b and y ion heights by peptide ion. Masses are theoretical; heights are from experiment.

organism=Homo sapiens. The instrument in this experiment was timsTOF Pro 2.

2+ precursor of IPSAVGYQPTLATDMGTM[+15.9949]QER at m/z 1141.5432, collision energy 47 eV
x:369.21 int:53 ann:b4
x:468.28 int:80 ann:b5
x:688.37 int:71 ann:b7
x:737.32 int:70 ann:y6
x:816.43 int:44 ann:b8
x:868.37 int:48 ann:y7
x:1127.61 int:46 ann:b11
x:1155.48 int:88 ann:y10
x:1299.69 int:50 ann:b13
x:1414.72 int:100 ann:b14
x:1466.66 int:49 ann:y13

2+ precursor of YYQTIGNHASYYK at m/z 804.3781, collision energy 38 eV
x:310.18 int:100 ann:y2
x:327.13 int:60 ann:b2
x:455.19 int:53 ann:b3
x:473.24 int:23 ann:y3
x:556.24 int:71 ann:b4
x:560.27 int:38 ann:y4
x:631.31 int:43 ann:y5
x:669.32 int:53 ann:b5
x:768.37 int:34 ann:y6
x:882.41 int:34 ann:y7
x:939.43 int:99 ann:y8
x:1048.48 int:61 ann:b9
x:1052.52 int:77 ann:y9
x:1135.52 int:56 ann:b10
x:1153.56 int:57 ann:y10
x:1281.62 int:43 ann:y11

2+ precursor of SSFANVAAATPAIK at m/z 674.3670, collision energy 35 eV
x:393.18 int:44 ann:b4
x:428.29 int:54 ann:y4
x:529.33 int:35 ann:y5
x:600.37 int:33 ann:y6
x:606.29 int:28 ann:b6
x:671.41 int:30 ann:y7
x:677.33 int:26 ann:b7
x:742.45 int:100 ann:y8
x:1026.59 int:31 ann:y11